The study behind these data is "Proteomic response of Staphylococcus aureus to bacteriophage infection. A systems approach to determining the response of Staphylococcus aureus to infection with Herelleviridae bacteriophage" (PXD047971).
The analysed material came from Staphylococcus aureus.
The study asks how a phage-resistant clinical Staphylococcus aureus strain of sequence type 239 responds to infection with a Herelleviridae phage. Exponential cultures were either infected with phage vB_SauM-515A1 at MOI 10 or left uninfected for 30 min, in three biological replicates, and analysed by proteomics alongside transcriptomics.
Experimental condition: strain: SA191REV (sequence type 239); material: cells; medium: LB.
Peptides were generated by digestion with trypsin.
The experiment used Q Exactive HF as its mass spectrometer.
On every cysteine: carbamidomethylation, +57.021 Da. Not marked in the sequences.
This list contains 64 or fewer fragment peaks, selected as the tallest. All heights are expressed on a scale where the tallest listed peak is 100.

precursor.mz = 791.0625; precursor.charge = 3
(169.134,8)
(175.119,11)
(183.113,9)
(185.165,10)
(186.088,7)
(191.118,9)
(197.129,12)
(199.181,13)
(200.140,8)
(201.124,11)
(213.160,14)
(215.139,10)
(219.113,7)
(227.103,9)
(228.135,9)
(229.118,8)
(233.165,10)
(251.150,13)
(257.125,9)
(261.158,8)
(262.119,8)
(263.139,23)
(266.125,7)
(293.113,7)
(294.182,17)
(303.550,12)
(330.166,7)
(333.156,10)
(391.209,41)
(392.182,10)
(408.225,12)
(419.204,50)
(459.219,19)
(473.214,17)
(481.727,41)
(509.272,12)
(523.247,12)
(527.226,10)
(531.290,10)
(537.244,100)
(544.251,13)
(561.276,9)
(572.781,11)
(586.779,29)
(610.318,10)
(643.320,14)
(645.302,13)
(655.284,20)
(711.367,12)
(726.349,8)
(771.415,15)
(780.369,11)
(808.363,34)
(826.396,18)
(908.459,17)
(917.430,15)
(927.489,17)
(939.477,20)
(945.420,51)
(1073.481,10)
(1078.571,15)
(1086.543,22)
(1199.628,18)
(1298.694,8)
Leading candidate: (pyro)-QGIHPEYHQVIFLDTTTNFK (99%)
Mods: cyclisation to pyroglutamate on the N-terminus
Formula: C110H159N27O32
Monoisotopic mass: 2370.1644 Da
Precursor mass error: +0.5 ppm
Explained intensity: 67%
Organism: Staphylococcus aureus
Residues whose order the peaks leave open: Q1-H4, P5-E6, F19-K20
Explained peaks:
  185.165 internal VI-CO
  200.140 internal QV-CO
  201.124 internal LD-CO
  213.160 internal VI
  227.103 internal PE
  228.135 internal QV
  229.118 internal LD
  233.165 internal IF-CO
  251.150 internal IH
  261.158 internal IF
  262.119 internal NF
  266.125 internal HQ
  293.113 internal EY
  294.182 y2+
  330.166 internal LDT
  391.209 a4+
  408.225 y3+
  419.204 b4+
  473.214 b8++
  509.272 y4+
  527.226 internal HPEY
  537.244 b9++
  586.779 b10++
  610.318 y5+
  643.320 b11++
  645.302 b6+
  655.284 internal PEYHQ
  711.367 y6+
  780.369 a7+
  808.363 b7+
  826.396 y7+
  917.430 a8+
  939.477 y8+
  945.420 b8+
  1073.481 b9+
  1086.543 y9+
  1199.628 y10+
  1298.694 y11+